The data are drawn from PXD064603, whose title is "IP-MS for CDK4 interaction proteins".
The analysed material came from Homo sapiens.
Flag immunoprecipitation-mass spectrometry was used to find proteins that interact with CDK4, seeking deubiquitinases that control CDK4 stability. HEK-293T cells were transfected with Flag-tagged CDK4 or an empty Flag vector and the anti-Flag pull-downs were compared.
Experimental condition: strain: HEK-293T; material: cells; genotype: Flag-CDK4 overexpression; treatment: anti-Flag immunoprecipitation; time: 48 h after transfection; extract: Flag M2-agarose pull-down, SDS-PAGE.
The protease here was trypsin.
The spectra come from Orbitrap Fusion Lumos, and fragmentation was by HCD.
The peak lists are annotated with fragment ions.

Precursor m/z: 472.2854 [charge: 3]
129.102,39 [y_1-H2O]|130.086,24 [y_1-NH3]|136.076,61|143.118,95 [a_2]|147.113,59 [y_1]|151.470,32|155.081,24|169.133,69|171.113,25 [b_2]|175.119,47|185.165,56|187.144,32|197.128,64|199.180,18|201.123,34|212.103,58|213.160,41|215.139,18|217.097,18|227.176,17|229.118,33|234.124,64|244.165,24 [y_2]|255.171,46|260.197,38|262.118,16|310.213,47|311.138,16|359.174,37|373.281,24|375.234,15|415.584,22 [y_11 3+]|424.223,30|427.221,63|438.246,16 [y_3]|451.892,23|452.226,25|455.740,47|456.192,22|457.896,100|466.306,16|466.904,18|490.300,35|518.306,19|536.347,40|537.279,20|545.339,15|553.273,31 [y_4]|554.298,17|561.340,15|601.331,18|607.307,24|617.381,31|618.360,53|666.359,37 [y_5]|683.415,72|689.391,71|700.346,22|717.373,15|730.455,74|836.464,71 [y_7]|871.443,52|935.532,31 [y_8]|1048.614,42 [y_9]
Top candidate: GIPVLVGLLDH[+57.0215]PK (90%)
Calculated monoisotopic mass: 1413.8344 Da; Intensity explained: 22%; Bonds covered: 9 of 12; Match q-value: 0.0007; Protein: Catenin delta-1 (CTNND1, O60716); Location: 409-421; Organism: Homo sapiens; Order not fixed by the main ion series: G1-I2, P3-V4, G7-L8